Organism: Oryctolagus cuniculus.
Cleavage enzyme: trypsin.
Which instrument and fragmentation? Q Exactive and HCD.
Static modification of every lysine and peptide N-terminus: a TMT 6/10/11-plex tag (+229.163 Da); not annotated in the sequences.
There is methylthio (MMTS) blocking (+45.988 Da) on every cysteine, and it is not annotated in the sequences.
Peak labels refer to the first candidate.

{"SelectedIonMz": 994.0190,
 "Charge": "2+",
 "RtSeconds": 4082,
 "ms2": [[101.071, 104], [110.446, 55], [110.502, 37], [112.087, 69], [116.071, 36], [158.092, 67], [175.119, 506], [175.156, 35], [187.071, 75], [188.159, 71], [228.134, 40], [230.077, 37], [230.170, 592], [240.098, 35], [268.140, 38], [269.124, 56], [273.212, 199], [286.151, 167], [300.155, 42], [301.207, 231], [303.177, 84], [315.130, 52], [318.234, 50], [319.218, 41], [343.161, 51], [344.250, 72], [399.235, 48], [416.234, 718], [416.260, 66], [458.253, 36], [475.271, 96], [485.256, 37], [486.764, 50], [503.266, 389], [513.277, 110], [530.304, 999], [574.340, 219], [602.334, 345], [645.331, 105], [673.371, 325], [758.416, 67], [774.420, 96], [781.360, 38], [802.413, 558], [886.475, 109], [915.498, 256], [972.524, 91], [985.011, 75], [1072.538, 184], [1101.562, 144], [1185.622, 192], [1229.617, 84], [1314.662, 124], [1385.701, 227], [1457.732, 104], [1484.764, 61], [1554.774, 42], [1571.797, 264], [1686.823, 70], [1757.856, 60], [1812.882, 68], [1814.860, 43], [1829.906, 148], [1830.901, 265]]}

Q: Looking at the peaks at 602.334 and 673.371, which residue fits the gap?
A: Between the peaks lies a gap of 71.037, matching alanine (A), for which the residue mass is 71.037.

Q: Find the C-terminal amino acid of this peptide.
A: Arginine, written R.

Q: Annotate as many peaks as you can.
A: 175.119 -> y1 | 303.177 -> y2 | 416.260 -> y3 | 530.304 -> y4 | 645.331 -> y5 | 758.416 -> y6 | 886.475 -> y7 | 1072.538 -> y9 | 1185.622 -> y10 | 1314.662 -> y11 | 1385.701 -> y12 | 1484.764 -> y13 | 1686.823 -> y15 | 301.207 -> b1 | 416.234 -> b2 | 503.266 -> b3 | 602.334 -> b4 | 673.371 -> b5 | 802.413 -> b6 | 915.498 -> b7 | 972.524 -> b8 | 1101.562 -> b9 | 1229.617 -> b10 | 1457.732 -> b12 | 158.092 -> y1-NH3 | 286.151 -> y2-NH3 | 399.235 -> y3-NH3 | 513.277 -> y4-NH3 | 485.256 -> b3-H2O | 273.212 -> a1 | 475.271 -> a3 | 574.340 -> a4 | 774.420 -> a6 | 985.011 -> precursor-H2O 2+ | 187.071 -> GE internal | 228.134 -> NL internal | 230.077 -> DN internal | 300.155 -> VAE internal | 315.130 -> GEQ internal | 343.161 -> IDN internal | 101.071 -> Q immonium | 112.087 -> R-NH3 immonium | 230.170 -> intact tag

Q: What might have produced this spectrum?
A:
  ADSVAELGEQIDNLQR, confident, 99%

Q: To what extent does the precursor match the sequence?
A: Using the theoretical m/z of 994.0183, one obtains an error of +0.7 ppm.

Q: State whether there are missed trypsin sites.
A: None.